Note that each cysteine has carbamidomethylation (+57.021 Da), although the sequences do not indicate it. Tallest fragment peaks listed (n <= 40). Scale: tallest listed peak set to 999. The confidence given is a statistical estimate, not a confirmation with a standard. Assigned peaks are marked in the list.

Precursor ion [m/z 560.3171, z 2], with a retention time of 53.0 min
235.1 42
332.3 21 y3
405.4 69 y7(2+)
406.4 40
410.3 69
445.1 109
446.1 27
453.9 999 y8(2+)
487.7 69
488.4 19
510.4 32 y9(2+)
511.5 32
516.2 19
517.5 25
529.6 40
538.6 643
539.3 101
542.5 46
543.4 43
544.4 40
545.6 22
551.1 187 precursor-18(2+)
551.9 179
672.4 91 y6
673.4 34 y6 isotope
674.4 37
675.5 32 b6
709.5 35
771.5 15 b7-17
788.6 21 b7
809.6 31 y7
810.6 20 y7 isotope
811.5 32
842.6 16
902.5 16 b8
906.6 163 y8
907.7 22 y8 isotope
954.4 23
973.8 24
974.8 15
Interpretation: [+43.0058]-GIPHQVLNAK
How sure: 80%
Observed mass: 1118.620 Da

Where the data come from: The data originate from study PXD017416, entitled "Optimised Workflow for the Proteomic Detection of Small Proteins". Organism of origin: Bacillus subtilis subsp. subtilis str. 168. Conditions of this sample: strain: 168 trp+; material: cells; extract: Lys-C digest; method: LTQ Orbitrap Elite, CID. Precursor fragmentation: CID. Fragment masses are of low resolution, good to about 0.5 m/z.